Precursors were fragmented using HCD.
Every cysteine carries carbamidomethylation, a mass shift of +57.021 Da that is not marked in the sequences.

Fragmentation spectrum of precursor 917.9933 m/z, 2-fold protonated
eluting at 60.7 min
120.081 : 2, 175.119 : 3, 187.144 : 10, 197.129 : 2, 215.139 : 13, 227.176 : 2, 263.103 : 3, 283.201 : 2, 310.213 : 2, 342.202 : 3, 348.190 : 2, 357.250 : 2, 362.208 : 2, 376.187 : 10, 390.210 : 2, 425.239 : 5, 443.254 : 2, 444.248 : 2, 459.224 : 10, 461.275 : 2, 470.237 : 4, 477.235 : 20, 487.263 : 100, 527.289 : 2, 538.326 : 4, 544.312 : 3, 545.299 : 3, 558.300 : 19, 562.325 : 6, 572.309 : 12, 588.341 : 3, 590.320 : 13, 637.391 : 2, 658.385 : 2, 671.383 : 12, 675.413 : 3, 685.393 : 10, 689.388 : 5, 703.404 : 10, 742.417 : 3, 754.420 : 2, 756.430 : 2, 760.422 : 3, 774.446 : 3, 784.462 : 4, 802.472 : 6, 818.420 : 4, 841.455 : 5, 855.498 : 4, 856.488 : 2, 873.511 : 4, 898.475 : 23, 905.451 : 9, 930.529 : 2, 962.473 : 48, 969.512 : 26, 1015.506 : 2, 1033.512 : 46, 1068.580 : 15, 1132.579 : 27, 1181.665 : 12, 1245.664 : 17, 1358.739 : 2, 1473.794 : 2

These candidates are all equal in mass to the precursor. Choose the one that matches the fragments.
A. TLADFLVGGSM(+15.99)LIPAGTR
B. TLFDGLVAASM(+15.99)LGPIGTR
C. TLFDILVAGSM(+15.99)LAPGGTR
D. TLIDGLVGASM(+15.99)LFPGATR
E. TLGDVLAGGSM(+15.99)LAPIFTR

Answer C: TLFDILVAGSM(+15.99)LAPGGTR. Matched b and y ions stand at 3 for A, 7 for B, 20 for C, 3 for D and 2 for E.

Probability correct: 99%
Peaks accounted for:
487.263,y5
962.473,y10
1033.512,y11
1132.579,y12
969.512,y11-CH4SO
898.475,y10-CH4SO
477.235,b4
558.300,y6
1245.664,y13
1068.580,y12-CH4SO
215.139,b2
590.320,b5
671.383,y7
1181.665,y13-CH4SO
572.309,b5-H2O
376.187,int LFD
685.393,b6-H2O
187.144,a2
703.404,b6
459.224,b4-H2O
905.451,y9
562.325,a5
802.472,b7
841.455,y9-CH4SO
818.420,y8
855.498,b8-H2O
470.237,y5-NH3
873.511,b8
784.462,b7-H2O
342.202,int DIL
263.103,int FD
675.413,a6
175.119,y1
1358.739,y14
362.208,b3
754.420,y8-CH4SO
120.081,F immonium
197.129,b2-H2O
227.176,int IL
1015.506,y11-H2O
930.529,b9
390.210,y4